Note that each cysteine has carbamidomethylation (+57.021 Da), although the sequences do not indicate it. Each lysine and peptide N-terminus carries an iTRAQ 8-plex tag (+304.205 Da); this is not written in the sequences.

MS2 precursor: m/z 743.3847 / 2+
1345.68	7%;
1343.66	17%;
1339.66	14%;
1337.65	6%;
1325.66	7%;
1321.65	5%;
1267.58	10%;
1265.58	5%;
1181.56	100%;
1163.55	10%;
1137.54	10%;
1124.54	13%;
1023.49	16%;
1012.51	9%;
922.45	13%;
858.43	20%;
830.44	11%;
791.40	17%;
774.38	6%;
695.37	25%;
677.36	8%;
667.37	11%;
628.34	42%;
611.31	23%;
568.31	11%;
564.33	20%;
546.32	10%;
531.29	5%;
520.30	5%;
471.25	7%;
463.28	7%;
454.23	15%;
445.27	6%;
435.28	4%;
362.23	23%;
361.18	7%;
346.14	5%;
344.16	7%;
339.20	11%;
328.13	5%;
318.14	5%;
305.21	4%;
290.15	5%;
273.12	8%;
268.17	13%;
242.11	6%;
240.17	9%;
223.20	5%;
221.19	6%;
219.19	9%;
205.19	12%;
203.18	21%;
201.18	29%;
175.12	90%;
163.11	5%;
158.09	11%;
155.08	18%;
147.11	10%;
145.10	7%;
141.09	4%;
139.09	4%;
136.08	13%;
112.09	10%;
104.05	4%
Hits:
1) GTTMYPGIADR (99%)
Precursor error: -3.5 ppm
Share of listed intensity explained: 59%
Cleavages seen: 10 of 10
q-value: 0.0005
Measured neutral mass: 1484.755 Da
Termini: one end was not made by the enzyme
Stretches of unproven order: none
Labelled peaks: y1 175.12, y2 290.15, y3 361.18, y5 531.29, y6 628.34, y7 791.40, y8 922.45, y9 1023.49, y10 1124.54, b1 362.23, b2 463.28, b3 564.33, b4 695.37, b5 858.43, b7 1012.51, y1-NH3 158.09, y2-NH3 273.12, y3-NH3 344.16, y6-NH3 611.31, y7-NH3 774.38, b2-H2O 445.27, b3-H2O 546.32, b4-H2O 677.36, a2 435.28, a4 667.37, a5 830.44, int. PG 155.08, int. PGI 268.17, int. YPG 318.14, int. PGIA 339.20, int. PGIAD 454.23, imm M 104.05, imm R-NH3 112.09, imm Y 136.08

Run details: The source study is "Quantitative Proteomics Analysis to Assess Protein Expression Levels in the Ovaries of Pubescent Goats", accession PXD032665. The biological material was derived from Capra hircus. The sample: strain: Anhui white goat; material: ovary; itraq mix: prepubertal and pubertal ovaries. Digestion enzyme: trypsin. Instrument | Q Exactive HF.